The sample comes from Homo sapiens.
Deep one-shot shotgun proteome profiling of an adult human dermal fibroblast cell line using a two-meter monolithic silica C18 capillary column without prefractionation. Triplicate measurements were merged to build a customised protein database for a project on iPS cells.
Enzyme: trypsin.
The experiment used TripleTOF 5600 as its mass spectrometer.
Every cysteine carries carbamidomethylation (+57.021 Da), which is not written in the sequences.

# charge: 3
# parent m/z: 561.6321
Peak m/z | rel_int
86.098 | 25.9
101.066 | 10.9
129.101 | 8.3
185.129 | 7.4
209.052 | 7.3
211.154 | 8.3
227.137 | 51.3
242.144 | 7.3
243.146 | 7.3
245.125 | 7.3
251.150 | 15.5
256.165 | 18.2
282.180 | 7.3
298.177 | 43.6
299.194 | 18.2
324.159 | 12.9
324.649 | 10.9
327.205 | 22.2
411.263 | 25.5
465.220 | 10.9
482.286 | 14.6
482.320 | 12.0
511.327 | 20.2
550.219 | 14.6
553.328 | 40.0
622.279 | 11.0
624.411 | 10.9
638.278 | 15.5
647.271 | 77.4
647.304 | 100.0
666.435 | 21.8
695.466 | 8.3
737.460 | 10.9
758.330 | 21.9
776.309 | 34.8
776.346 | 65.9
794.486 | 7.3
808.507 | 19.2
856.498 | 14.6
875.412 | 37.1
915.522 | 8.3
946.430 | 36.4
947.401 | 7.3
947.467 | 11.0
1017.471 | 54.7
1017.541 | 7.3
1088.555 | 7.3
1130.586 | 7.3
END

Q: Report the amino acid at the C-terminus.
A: Residue: arginine (R).

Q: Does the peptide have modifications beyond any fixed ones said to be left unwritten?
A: Yes, specifically acetylation on the N-terminus.

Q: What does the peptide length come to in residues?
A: It contains 17 residues.

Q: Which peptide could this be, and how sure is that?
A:
1. [+42.0106]-ALALAALAAVEPACGSR: high, 99%

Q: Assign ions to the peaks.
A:
647.304,y6
776.346,y7
1017.471,y10
227.137,b2
298.177,b3
553.328,b6
875.412,y8
946.430,y9
86.098,imm L/I
411.263,b4
327.205,internal ALAA
758.330,y7-H2O
666.435,b7
808.507,b9
256.165,internal ALA
465.220,y9-NH3++
737.460,b8
185.129,internal LA
245.125,y2-NH3
1130.586,y11

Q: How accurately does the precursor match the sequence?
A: Calc. m/z 561.6347, error -4.6 ppm.

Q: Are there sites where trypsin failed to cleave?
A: No missed cleavages.

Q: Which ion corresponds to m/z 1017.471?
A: m/z 1017.471 is identified as y10, representing the last 10 residues (AAVEPACGSR), charge 1+.

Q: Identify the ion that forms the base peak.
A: For m/z 647.304, the assignment is y6: the last 6 residues (PACGSR), charge 1+.